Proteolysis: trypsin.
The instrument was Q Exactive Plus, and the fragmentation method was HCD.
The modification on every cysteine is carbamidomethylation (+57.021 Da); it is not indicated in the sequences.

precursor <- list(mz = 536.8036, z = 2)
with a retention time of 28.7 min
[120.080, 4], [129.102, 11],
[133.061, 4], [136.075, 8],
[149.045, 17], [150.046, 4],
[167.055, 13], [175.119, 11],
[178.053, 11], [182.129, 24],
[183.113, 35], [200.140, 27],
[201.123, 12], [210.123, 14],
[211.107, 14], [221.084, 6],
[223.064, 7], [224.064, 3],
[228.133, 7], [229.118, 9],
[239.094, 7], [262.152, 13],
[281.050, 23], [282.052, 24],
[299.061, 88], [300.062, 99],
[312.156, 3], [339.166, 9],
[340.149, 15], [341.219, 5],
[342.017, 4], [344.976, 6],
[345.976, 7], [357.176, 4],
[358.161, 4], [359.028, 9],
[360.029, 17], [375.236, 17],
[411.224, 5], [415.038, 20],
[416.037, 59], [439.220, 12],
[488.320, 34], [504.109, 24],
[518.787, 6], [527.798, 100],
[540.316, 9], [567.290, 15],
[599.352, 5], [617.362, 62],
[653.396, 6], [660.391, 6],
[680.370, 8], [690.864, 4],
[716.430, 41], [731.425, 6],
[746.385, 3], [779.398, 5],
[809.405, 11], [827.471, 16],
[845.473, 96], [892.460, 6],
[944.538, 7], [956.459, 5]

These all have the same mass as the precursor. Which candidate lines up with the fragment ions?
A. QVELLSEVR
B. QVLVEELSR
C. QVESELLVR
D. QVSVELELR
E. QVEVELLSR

QVEVELLSR, listed as E.

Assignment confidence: very strong
Ion assignments: [(175.119, "y1"), (183.113, "LS-H2O internal"), (200.140, "a2"), (201.123, "LS internal"), (210.123, "b2-H2O"), (211.107, "b2-NH3"), (228.133, "b2"), (229.118, "VE internal"), (262.152, "y2"), (339.166, "b3-H2O"), (340.149, "b3-NH3"), (357.176, "b3"), (358.161, "EVE internal"), (375.236, "y3"), (439.220, "b4-NH3"), (488.320, "y4"), (527.798, "prec-H2O++"), (599.352, "y5-H2O"), (617.362, "y5"), (680.370, "b6-H2O"), (716.430, "y6"), (827.471, "y7-H2O"), (845.473, "y7"), (944.538, "y8")]